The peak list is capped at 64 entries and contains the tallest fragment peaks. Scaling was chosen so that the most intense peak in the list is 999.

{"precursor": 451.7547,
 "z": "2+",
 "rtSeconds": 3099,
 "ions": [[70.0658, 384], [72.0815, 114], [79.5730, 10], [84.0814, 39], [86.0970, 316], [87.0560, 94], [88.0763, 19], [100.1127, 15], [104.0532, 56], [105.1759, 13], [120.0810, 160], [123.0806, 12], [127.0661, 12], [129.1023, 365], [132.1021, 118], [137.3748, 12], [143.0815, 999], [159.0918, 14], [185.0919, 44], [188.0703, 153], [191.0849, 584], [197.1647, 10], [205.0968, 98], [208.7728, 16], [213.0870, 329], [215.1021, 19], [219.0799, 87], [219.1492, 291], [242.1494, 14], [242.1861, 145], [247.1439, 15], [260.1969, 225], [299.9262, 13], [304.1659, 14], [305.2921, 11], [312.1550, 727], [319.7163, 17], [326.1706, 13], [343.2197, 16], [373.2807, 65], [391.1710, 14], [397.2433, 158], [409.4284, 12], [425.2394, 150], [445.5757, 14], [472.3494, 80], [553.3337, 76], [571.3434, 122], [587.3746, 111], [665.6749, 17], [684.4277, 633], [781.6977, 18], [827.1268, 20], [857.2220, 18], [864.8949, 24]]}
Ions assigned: 312.1550 internal-PDV; 684.4277 y6+; 191.0849 a2+; 70.0658 immonium P; 86.0970 immonium L/I; 260.1969 y2+; 425.2394 internal-PDVL; 242.1861 y2-H2O+; 132.1021 y1+; 72.0815 immonium V; 587.3746 y5+; 219.0799 b2+; 472.3494 y4+; 553.3337 internal-PDVLK; 373.2807 y3+; 104.0532 immonium M; 84.0814 immonium K-NH3
Best match: SMPDVLKI
Match confidence: near certain, 99%
Modifications: none | Monoisotopic mass: 901.4943 Da | Cleavages seen: 6 of 7 | Precursor neutral mass: 901.495 Da | Stretches of unproven order: S1-M2

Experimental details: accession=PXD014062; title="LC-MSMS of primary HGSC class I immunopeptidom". The sample derives from Homo sapiens. Protease: none. MS/MS acquired on Q Exactive HF.